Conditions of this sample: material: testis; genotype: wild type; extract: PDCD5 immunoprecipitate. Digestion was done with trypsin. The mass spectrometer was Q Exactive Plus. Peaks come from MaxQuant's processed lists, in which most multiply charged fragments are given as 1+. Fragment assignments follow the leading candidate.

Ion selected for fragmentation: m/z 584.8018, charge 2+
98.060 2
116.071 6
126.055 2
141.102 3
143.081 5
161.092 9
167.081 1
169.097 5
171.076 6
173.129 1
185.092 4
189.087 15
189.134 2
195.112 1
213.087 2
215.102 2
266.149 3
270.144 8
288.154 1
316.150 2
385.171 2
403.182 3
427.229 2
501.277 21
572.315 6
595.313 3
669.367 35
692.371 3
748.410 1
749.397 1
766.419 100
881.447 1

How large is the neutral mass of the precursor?
Applying (m/z − 1.00728) × 2 yields 1167.589 Da.

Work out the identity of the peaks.
y1 +R(+14.02) at 189.134, y5 at 501.277, y6 +A at 572.315, y7 +P at 669.367, y8 +P at 766.419, y9 +D at 881.447, b2 +ST at 189.087, b3 +V at 288.154, b4 +D at 403.182, y8-H2O at 748.410, y8-NH3 at 749.397, b2-H2O at 171.076, b3-H2O at 270.144, b4-H2O at 385.171, a2 at 161.092, PA-CO internal at 141.102, PS-H2O internal at 167.081, PA internal at 169.097, PS internal at 185.092, PP internal at 195.112, DP internal at 213.087, VD internal at 215.102, PPA internal at 266.149, TVD internal at 316.150

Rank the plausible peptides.
STVDPPAPSAGR(+14.02)
Reliability: very likely

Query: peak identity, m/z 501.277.
m/z: 501.277 | Ion: y5 | Description: the last 5 residues (PSAGR), charge 1+